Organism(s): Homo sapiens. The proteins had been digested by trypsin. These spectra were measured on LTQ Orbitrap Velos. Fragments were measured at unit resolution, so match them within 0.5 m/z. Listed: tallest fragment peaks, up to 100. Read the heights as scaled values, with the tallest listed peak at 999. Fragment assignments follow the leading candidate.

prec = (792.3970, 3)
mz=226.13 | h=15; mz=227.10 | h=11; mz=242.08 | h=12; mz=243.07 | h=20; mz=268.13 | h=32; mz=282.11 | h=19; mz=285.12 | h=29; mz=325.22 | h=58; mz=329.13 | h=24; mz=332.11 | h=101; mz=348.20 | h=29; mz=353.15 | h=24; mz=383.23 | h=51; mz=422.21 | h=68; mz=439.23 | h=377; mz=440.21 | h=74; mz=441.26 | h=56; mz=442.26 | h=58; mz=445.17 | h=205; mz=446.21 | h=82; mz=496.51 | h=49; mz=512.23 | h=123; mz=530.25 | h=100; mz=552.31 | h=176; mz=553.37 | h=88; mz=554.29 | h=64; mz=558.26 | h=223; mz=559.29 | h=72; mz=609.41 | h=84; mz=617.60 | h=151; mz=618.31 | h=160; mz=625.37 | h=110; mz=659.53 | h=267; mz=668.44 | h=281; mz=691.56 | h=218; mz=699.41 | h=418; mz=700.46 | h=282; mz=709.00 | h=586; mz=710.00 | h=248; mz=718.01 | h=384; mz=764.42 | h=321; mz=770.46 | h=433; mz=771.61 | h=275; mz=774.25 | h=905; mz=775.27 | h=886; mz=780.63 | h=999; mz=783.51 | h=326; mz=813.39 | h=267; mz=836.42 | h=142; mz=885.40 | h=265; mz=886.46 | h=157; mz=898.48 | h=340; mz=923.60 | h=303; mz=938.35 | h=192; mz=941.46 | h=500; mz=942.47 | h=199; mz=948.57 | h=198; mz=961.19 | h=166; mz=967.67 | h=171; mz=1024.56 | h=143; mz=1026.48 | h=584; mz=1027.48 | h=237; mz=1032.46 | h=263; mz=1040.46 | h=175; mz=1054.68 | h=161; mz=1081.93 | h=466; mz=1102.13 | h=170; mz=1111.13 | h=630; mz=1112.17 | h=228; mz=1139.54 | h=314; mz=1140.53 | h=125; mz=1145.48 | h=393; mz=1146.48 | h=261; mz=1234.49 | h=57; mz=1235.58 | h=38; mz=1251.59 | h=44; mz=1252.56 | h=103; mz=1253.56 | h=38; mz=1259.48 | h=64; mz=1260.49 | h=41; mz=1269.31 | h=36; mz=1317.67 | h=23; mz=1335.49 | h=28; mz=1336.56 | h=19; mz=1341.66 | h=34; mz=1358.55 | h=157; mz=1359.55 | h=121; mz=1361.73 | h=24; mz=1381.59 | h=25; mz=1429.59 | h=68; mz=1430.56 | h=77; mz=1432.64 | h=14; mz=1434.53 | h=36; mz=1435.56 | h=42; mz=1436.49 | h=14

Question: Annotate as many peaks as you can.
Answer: 268.13 [y2], 285.12 [b2], 512.23 [y4], 617.60 [b10^2], 618.31 [b5], 625.37 [y5], 659.53 [b11-18^2], 668.44 [b11^2], 709.00 [b12-18^2], 718.01 [b12^2], 813.39 [y7], 941.46 [y8], 942.47 [y8 13C], 1040.46 [y9], 1054.68 [b18^2], 1102.13 [b19-18^2], 1111.13 [b19^2], 1234.49 [b10], 1235.58 [b10 13C], 1251.59 [y11-18], 1317.67 [b11-18], 1335.49 [b11], 1336.56 [b11 13C], 1434.53 [b12]

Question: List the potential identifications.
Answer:
  HFGEFFNLNQTVQSTIEDIK(+8.01) (prob. 99%)

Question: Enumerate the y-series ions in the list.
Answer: y2, y4, y5, y7, y8 and y9.

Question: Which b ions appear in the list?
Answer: b2, b5, b10, b11, b12, b18 and b19.

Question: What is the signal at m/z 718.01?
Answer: The peak at m/z 718.01 belongs to b12^2, i.e. the first 12 residues (HFGEFFNLNQTV), charge 2+.

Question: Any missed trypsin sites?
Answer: Missed cleavages: none.